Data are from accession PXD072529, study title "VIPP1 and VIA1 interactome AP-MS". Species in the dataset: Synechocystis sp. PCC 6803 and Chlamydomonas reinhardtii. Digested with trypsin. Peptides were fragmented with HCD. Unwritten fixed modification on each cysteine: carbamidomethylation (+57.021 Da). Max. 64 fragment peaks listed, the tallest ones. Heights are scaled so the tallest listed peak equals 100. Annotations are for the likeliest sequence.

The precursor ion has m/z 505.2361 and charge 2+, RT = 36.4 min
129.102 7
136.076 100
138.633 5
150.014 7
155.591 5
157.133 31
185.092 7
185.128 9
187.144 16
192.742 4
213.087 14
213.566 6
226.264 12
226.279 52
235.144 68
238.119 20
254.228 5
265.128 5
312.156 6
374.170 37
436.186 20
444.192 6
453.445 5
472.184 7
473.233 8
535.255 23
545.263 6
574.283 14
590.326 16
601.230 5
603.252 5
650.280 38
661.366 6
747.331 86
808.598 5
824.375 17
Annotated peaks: y3 +CEK (436.186), y4 +V (535.255), y5 +D (650.280), y6 +P (747.331), y6^2 (374.170), b5 (574.283), y1-18 (129.102), a2 (235.144), internal PD-28 (185.092), internal PD (213.087), internal PDV (312.156), internal PDVC (472.184), internal PDVCE (601.230), imm. Y (136.076)
Top candidate: VYPDVCEK [98%]
Precursor error: -1.0 ppm | Intensity explained: 63% | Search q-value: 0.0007 | Protein: non-specific serine/threonine protein kinase (CHLRE_14g619166v5, A0A2K3CXV1) | Taxon: Chlamydomonas reinhardtii | Measured neutral mass: 1008.458 Da